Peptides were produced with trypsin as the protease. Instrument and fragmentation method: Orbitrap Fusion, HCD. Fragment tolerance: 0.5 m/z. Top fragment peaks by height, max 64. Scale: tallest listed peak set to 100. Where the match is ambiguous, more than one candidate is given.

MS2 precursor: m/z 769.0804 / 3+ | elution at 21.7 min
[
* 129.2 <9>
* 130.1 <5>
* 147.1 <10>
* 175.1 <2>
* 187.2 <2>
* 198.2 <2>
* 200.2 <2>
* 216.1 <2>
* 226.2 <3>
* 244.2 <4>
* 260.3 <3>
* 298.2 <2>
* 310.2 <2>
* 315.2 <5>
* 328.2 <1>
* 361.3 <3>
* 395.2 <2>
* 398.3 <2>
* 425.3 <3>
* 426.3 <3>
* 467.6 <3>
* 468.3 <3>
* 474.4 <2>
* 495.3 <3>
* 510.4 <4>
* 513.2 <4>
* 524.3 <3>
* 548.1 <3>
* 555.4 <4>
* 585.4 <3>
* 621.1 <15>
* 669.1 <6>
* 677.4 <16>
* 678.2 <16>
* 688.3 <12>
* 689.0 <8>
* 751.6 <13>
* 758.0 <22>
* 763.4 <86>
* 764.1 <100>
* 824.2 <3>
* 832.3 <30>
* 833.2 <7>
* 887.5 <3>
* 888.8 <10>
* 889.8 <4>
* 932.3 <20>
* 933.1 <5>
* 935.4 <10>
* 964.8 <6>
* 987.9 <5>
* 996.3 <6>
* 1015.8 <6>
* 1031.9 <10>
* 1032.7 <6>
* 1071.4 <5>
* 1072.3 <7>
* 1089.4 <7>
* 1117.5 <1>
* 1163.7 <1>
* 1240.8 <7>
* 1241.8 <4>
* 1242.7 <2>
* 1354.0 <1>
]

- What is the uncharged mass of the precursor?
  (m/z − 1.00728) × 3 = 2304.219 Da.

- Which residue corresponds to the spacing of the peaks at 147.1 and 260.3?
  For a gap of 113.2, the match is leucine or isoleucine (L/I), with residue mass 113.1.

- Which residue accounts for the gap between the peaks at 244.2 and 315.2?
  For a gap of 71.0, the match is alanine (A), with residue mass 71.0.

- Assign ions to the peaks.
  y1 (147.1), y2 (260.3), y3 (361.3), y4 (474.4), y7 (887.5), y8 (1015.8), y10 (1240.8), y10 2+ (621.1), y11 (1354.0), y11 2+ (677.4), y14 2+ (832.3), y15 2+ (888.8), y16 2+ (932.3), y17 2+ (996.3), y18 2+ (1031.9), y18 3+ (688.3), y19 2+ (1089.4), b2 (244.2), b3 (315.2), y1-H2O (129.2), y5-H2O (585.4), b2-H2O (226.2), b3-NH3 (298.2), b4-H2O (425.3), b5-NH3 (513.2), b9-NH3 (935.4), b10-H2O 2+ (524.3), a2 (216.1), y10 M+1 (1241.8)

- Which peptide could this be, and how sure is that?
  QDAQSLHGDIPQKQREITLK
Confidence in the match: 99%

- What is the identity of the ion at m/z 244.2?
  mz=244.2; ion=b2; description=the first 2 residues (QD), charge 1+